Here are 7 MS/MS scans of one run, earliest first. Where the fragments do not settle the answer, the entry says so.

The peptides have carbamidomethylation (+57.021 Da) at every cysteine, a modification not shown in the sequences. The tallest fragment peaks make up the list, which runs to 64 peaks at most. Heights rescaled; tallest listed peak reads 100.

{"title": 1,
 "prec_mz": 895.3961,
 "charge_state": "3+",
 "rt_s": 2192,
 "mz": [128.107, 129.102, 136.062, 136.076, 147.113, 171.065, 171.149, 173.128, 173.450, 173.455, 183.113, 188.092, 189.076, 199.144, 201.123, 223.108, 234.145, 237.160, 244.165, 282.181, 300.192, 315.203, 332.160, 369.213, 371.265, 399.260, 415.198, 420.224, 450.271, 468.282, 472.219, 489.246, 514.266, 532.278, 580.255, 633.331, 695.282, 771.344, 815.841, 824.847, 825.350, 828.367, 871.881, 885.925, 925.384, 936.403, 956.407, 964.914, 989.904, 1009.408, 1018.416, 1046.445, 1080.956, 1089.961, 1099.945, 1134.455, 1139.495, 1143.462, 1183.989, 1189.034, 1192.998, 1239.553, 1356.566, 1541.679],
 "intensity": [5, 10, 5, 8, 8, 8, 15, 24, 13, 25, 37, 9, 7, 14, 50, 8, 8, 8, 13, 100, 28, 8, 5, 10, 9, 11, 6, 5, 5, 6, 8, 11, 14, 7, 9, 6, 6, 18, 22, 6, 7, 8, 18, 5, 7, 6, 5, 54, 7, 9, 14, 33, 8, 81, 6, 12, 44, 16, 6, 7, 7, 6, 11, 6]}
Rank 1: VTVVSYGESNPACTEH(+15.99)NKDCWSK (65%); alternatively VTVVSYGESNP(+15.99)ACTEHNKDCWSK (5%)
The fragments leave the site open.
What each peak is (best match):
* 147.113 = y1
* 234.145 = y2
* 420.224 = y3
* 580.255 = y4
* 695.282 = y5
* 824.847 = y13++
* 925.384 = y15++
* 989.904 = y16++
* 1018.416 = y17++
* 1099.945 = y18++
* 1143.462 = y19++
* 1192.998 = y20++
* 201.123 = b2
* 300.192 = b3
* 399.260 = b4
* 129.102 = y1-H2O
* 815.841 = y13-H2O++
* 1009.408 = y17-H2O++
* 1134.455 = y19-H2O++
* 1183.989 = y20-H2O++
* 183.113 = b2-H2O
* 282.181 = b3-H2O
* 468.282 = b5-H2O
* 173.128 = a2
* 371.265 = a4
* 171.149 = int VV-CO
* 199.144 = int VV
* 136.076 = imm Y
* 825.350 = y13++ isotope

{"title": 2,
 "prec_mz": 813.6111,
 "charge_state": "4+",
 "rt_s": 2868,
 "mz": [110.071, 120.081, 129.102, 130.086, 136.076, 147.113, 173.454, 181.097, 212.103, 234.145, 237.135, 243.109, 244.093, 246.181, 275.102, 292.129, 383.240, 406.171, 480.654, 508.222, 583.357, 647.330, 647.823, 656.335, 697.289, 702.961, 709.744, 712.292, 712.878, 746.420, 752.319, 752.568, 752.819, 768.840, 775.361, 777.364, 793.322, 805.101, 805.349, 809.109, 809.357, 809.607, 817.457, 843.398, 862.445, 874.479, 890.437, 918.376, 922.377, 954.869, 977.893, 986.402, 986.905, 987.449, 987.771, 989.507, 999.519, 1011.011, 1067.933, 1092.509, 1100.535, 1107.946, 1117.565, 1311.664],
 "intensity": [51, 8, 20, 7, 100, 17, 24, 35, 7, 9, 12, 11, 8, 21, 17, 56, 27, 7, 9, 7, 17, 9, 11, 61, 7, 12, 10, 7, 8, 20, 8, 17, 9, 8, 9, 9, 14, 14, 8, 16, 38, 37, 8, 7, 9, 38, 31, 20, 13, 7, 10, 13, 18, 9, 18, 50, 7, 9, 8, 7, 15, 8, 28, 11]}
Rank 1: YQNQTDGDGNTGEFVKDQVQDGAYTVHVK plus a calcium ion in place of two protons (+37.947 Da), site not determined (40%)
What each peak is:
* 147.113 = y1
* 246.181 = y2
* 383.240 = y3
* 583.357 = y5
* 746.420 = y6
* 817.457 = y7
* 874.479 = y8
* 989.507 = y9
* 1117.565 = y10
* 292.129 = b2
* 406.171 = b3
* 1067.933 = b19++
* 129.102 = y1-H2O
* 130.086 = y1-NH3
* 1100.535 = y10-NH3
* 275.102 = b2-NH3
* 809.109 = p-H2O++++
* 809.357 = p-NH3++++
* 237.135 = int VH
* 243.109 = int QN
* 244.093 = int DQ
* 110.071 = imm H
* 120.081 = imm F
* 136.076 = imm Y
* 809.607 = p-NH3++++ isotope

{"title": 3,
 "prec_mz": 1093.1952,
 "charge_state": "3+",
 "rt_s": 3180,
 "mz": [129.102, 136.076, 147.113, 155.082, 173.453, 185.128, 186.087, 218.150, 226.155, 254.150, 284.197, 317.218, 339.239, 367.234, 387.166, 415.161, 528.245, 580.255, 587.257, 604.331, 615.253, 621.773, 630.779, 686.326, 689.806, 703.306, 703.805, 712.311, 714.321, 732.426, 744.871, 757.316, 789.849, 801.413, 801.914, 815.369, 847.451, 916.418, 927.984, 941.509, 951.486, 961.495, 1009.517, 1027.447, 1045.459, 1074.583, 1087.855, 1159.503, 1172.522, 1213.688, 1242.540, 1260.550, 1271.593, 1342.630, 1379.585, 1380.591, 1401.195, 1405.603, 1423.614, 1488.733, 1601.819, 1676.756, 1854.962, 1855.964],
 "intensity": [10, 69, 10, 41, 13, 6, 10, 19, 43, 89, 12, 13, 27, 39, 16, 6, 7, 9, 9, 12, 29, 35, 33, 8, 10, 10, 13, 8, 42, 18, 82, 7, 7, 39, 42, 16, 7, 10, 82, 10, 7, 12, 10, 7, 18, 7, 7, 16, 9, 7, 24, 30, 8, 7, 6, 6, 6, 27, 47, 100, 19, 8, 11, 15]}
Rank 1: ANYEHVTTENTYPGVLPN(-17.03)GYLNDKATDVAK (70%)
What each peak is:
* 147.113 = y1
* 218.150 = y2
* 317.218 = y3
* 604.331 = y6
* 732.426 = y7
* 847.451 = y8
* 961.495 = y9
* 1074.583 = y10
* 1488.733 = y14
* 744.871 = y14++
* 1601.819 = y15
* 801.413 = y15++
* 1854.962 = y18
* 927.984 = y18++
* 1009.517 = y19++
* 186.087 = b2
* 615.253 = b5
* 714.321 = b6
* 815.369 = b7
* 916.418 = b8
* 1045.459 = b9
* 1159.503 = b10
* 580.255 = b10++
* 1260.550 = b11
* 630.779 = b11++
* 1423.614 = b12
* 712.311 = b12++
* 1676.756 = b15
* 129.102 = y1-H2O
* 1027.447 = b9-H2O
* 1242.540 = b11-H2O
* 621.773 = b11-H2O++
* 1405.603 = b12-H2O
* 703.306 = b12-H2O++
* 587.257 = a5
* 686.326 = a6
* 155.082 = int PG
* 254.150 = int PGV
* 367.234 = int PGVL
* 415.161 = int PN(-17.03)GY
* 528.245 = int PN(-17.03)GYL
* 136.076 = imm Y
* 703.805 = b12-H2O++ isotope
* 801.914 = y15++ isotope
* 1855.964 = y18 isotope

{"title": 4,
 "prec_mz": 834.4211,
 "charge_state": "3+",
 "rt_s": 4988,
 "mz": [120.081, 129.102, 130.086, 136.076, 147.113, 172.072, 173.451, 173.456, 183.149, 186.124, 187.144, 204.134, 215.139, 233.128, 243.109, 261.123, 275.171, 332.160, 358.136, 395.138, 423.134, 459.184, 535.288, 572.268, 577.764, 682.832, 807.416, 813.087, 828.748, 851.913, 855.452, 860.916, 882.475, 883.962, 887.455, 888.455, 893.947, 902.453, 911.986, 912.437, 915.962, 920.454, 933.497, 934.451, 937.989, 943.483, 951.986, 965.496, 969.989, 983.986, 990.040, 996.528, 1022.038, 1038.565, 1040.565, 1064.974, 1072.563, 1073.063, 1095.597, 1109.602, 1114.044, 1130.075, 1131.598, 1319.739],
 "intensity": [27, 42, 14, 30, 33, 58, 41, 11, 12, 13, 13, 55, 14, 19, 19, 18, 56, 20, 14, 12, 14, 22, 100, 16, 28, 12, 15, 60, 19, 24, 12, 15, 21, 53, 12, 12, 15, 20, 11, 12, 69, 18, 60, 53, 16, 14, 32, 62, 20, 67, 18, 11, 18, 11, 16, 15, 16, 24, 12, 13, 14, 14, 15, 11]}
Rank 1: unassigned

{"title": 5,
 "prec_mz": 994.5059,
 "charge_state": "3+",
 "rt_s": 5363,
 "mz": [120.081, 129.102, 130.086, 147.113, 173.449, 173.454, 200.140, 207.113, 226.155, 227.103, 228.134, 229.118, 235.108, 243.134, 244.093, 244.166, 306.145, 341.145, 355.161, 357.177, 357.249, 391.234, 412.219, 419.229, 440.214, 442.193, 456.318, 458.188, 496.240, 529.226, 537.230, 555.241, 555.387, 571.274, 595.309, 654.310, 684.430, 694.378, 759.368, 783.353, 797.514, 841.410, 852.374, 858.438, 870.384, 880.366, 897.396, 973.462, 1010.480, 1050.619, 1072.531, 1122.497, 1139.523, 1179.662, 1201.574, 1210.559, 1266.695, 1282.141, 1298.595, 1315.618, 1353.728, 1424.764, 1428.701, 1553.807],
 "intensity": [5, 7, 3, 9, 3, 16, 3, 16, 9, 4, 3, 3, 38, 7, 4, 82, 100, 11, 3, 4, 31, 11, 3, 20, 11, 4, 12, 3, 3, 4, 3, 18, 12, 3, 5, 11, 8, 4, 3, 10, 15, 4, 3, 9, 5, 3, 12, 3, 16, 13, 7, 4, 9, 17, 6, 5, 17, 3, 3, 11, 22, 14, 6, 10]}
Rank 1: SFALPENVDVENIEASSEN(-17.03)GVLEVVLPK (70%)
What each peak is:
* 147.113 = y1
* 244.166 = y2
* 357.249 = y3
* 456.318 = y4
* 555.387 = y5
* 684.430 = y6
* 797.514 = y7
* 1050.619 = y10
* 1179.662 = y11
* 1266.695 = y12
* 1353.728 = y13
* 1424.764 = y14
* 1553.807 = y15
* 1282.141 = y24++
* 235.108 = b2
* 306.145 = b3
* 419.229 = b4
* 759.368 = b7
* 858.438 = b8
* 973.462 = b9
* 1072.531 = b10
* 1201.574 = b11
* 1315.618 = b12
* 1428.701 = b13
* 129.102 = y1-H2O
* 130.086 = y1-NH3
* 226.155 = y2-H2O
* 841.410 = b8-NH3
* 1298.595 = b12-NH3
* 207.113 = a2
* 391.234 = a4
* 200.140 = int NI-CO
* 227.103 = int PE
* 228.134 = int NI
* 229.118 = int VE
* 243.134 = int IE
* 244.093 = int EN
* 341.145 = int PEN
* 357.177 = int ENI
* 440.214 = int PENV
* 458.188 = int ENVD
* 555.241 = int PENVD
* 654.310 = int PENVDV
* 120.081 = imm F

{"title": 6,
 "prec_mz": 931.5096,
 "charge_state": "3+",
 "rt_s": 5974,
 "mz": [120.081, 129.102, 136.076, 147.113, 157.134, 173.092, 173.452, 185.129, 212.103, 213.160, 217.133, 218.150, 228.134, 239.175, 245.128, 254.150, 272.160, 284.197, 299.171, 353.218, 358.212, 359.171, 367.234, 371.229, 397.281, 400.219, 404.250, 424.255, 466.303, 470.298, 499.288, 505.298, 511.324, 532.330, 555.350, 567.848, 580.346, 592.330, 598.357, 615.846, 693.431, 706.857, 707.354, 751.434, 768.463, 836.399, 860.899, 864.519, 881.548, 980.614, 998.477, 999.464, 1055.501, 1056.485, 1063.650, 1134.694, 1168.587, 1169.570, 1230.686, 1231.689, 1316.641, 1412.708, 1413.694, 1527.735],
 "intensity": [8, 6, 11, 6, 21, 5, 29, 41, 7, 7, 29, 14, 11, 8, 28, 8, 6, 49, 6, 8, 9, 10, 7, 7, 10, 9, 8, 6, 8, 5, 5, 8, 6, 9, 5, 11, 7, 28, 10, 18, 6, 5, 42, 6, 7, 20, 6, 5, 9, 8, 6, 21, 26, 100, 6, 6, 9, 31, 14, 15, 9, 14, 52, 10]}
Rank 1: ALVLNSIGLVTALNPFIGYEN(+0.98)STSVAK (98%)
What each peak is:
* 147.113 = y1
* 218.150 = y2
* 404.250 = y4
* 505.298 = y5
* 592.330 = y6
* 707.354 = y7
* 836.399 = y8
* 999.464 = y9
* 1056.485 = y10
* 1169.570 = y11
* 1316.641 = y12
* 1413.694 = y13
* 1527.735 = y14
* 185.129 = b2
* 284.197 = b3
* 397.281 = b4
* 511.324 = b5
* 598.357 = b6
* 768.463 = b8
* 881.548 = b9
* 980.614 = b10
* 129.102 = y1-H2O
* 580.346 = b6-H2O
* 693.431 = b7-H2O
* 751.434 = b8-NH3
* 864.519 = b9-NH3
* 1063.650 = b11-H2O
* 1134.694 = b12-H2O
* 157.134 = a2
* 173.092 = int TA
* 212.103 = int NP
* 213.160 = int LV
* 217.133 = int PF-CO
* 228.134 = int LN
* 245.128 = int PF
* 254.150 = int VTA-H2O
* 272.160 = int VTA
* 299.171 = int ALN
* 358.212 = int PFI
* 359.171 = int NPF
* 371.229 = int SIGL
* 400.219 = int TALN
* 120.081 = imm F
* 136.076 = imm Y

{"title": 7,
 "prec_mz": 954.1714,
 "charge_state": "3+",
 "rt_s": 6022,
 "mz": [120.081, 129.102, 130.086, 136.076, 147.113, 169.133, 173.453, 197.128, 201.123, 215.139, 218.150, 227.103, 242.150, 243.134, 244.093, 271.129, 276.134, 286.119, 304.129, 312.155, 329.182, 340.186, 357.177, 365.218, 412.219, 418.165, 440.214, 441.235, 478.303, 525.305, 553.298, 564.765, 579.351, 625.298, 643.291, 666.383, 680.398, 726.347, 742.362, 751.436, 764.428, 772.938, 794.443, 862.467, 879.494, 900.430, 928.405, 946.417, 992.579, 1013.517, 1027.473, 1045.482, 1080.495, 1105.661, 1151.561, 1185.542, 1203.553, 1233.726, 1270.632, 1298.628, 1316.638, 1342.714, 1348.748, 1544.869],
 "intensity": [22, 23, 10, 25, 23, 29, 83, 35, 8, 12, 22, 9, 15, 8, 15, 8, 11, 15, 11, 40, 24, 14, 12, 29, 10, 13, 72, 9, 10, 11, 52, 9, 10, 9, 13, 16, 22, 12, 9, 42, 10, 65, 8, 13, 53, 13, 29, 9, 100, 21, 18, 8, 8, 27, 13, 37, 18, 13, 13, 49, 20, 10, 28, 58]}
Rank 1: W(+15.99)TPELTSDVTGIPVDQIIQATTLFAK (70%)
What each peak is:
* 147.113 = y1
* 218.150 = y2
* 365.218 = y3
* 478.303 = y4
* 579.351 = y5
* 680.398 = y6
* 751.436 = y7
* 879.494 = y8
* 992.579 = y9
* 1105.661 = y10
* 1233.726 = y11
* 1348.748 = y12
* 1544.869 = y14
* 772.938 = y14++
* 304.129 = b2
* 946.417 = b8
* 1045.482 = b9
* 1203.553 = b11
* 1316.638 = b12
* 129.102 = y1-H2O
* 130.086 = y1-NH3
* 201.123 = y2-NH3
* 862.467 = y8-NH3
* 764.428 = y14-NH3++
* 286.119 = b2-H2O
* 625.298 = b5-H2O
* 726.347 = b6-H2O
* 928.405 = b8-H2O
* 1027.473 = b9-H2O
* 1185.542 = b11-H2O
* 1298.628 = b12-H2O
* 276.134 = a2
* 169.133 = int PV-CO
* 197.128 = int PV
* 215.139 = int LT
* 227.103 = int PE
* 242.150 = int QI
* 243.134 = int EL
* 244.093 = int DQ
* 312.155 = int PVD
* 340.186 = int PEL
* 357.177 = int DQI
* 440.214 = int PVDQ
* 441.235 = int TPEL
* 553.298 = int PVDQI
* 643.291 = int PELTSD
* 666.383 = int PVDQII
* 120.081 = imm F

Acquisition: Organisms in this study: Sulfurospirillum multivorans and Sulfurospirillum cavolei NBRC 109482. Sample details: material: cells; extract: crude extract, short SDS gel cleanup. Cleaved with trypsin. The fragmentation method was HCD, and the measurements were made on Orbitrap Fusion.